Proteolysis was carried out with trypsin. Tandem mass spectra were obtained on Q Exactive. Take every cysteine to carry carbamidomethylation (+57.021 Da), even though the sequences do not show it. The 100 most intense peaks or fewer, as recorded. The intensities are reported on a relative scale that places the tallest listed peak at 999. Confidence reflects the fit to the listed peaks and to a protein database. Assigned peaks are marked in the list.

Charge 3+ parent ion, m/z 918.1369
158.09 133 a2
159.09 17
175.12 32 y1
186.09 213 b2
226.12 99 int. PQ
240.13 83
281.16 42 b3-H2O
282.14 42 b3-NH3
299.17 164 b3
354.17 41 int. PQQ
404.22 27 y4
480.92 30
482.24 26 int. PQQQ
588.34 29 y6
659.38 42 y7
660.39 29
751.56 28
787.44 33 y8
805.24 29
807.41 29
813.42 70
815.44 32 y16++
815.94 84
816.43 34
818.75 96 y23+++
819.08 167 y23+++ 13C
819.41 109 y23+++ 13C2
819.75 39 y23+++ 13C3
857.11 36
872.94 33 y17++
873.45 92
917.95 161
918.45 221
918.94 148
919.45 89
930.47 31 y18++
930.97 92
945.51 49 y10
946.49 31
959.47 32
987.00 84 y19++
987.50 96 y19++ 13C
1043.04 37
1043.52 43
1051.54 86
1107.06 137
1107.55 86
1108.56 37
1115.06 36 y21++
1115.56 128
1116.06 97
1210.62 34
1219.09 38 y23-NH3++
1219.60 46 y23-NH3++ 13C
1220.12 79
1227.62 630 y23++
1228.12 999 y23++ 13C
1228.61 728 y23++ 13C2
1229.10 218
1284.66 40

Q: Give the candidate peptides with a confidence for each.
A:
* NALPQQQLDDDRATLQSAQAALSAAR (confidence 99%)